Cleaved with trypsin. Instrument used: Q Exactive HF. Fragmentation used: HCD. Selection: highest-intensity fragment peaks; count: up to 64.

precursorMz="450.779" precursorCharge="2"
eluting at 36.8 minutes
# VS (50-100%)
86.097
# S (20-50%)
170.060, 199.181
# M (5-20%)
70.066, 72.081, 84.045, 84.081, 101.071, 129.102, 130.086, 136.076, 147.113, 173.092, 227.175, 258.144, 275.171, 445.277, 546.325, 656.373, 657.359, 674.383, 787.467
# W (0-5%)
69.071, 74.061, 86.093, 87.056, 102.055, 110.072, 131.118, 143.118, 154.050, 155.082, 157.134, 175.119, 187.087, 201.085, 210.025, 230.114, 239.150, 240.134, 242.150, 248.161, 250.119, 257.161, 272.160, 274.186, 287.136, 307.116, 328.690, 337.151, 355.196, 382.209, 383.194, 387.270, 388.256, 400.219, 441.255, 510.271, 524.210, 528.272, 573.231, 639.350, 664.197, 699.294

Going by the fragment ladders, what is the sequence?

The precursor at m/z 450.779 with charge 2+ has a neutral mass of 899.543 Da.

The y ladder begins at 19.018 (water plus a proton) and is read from the C-terminus:
y1 147.113: +128.095 = K
y2 275.171: +128.058 = Q
y3 388.256: +113.085 = L/I
y4 445.277: +57.021 = G
y5 546.325: +101.048 = T
y6 674.383: +128.058 = Q
y7 787.467: +113.084 = L/I
Step from the final y ion to the whole peptide (MH+): 113.08 = L/I

Peptide matched to the spectrum: ILQTGIQK, computed mass 899.544 Da. Telling L from I takes more than these masses.

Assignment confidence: very strong, 99%
Peak labels: imm. T at 74.061 | imm. Q-NH3 at 84.045 | imm. K-NH3 at 84.081 | imm. L/I at 86.097 | imm. Q at 101.071 | y1-H2O at 129.102 | y1-NH3 at 130.086 | y1 at 147.113 | a2 at 199.181 | b2 at 227.175 | int. QT at 230.114 | int. LQ at 242.150 | y2-H2O at 257.161 | y2-NH3 at 258.144 | int. TGI at 272.160 | y2 at 275.171 | int. QTG at 287.136 | y6-H2O++ at 328.690 | y3 at 388.256 | int. LQTG at 400.219 | y4 at 445.277 | y5 at 546.325 | y6-H2O at 656.373 | y6-NH3 at 657.359 | y6 at 674.383 | y7 at 787.467